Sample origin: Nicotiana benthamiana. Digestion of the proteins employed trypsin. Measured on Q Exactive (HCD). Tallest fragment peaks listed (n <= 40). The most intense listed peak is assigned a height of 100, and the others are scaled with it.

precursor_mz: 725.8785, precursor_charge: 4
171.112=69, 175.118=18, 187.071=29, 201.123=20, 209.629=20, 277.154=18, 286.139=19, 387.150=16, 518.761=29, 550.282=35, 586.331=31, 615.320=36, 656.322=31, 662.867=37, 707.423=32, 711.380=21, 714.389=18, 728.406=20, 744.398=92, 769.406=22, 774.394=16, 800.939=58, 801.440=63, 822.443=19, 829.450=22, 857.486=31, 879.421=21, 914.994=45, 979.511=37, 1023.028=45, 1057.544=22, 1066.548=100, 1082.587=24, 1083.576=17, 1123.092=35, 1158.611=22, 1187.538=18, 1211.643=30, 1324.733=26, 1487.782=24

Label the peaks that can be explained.
707.423 = y5; 822.443 = y6; 1082.587 = y8; 1211.643 = y9; 1324.733 = y10; 662.867 = y10²⁺; 1487.782 = y11; 744.398 = y11²⁺; 800.939 = y12²⁺; 857.486 = y13²⁺; 914.994 = y14²⁺; 979.511 = y15²⁺; 1023.028 = y16²⁺; 1066.548 = y17²⁺; 711.380 = y17³⁺; 1123.092 = y18²⁺; 1158.611 = y19²⁺; 171.112 = b2; 656.322 = b7; 769.406 = b8; 1187.538 = b12; 1057.544 = y17-H2O²⁺; 187.071 = internal GE; 201.123 = internal LS; 277.154 = internal LY; 286.139 = internal VGE; 387.150 = internal GEEA; 801.440 = y12²⁺+i

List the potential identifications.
{"AVVGEEALSSEDLLYLEFLDKFERK": "confident, 99%"}

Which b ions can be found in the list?
b2, b7, b8 and b12.

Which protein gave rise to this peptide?
Vacuolar proton pump subunit B (LOC104213056, A0A1U7VEK8, Nicotiana sylvestris), residues 415 to 439; number of other genes with the same peptide: 7.

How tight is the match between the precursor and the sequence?
-0.2 ppm, based on a calculated m/z of 725.8787.